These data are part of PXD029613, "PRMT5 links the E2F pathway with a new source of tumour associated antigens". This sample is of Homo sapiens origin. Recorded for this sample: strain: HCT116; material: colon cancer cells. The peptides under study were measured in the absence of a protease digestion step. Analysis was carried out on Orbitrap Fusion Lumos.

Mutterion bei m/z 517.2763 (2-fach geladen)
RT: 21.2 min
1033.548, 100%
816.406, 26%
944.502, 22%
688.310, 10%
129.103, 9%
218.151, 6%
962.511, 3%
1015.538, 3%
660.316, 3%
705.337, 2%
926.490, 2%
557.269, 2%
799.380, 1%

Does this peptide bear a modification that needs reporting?
No reportable modification.

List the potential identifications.
RESPSMKKA
P(correct): 99%

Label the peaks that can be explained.
218.151 (y(2)) | 557.269 (b(5)) | 660.316 (a(6)) | 688.310 (b(6)) | 799.380 (b(7)-NH3) | 816.406 (b(7)) | 926.490 (b(8)-H2O) | 944.502 (b(8)) | 1033.548 (precursor)

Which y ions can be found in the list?
y2.

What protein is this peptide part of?
COMM domain-containing protein 10 (COMMD10, Q9Y6G5), residues 10 to 18.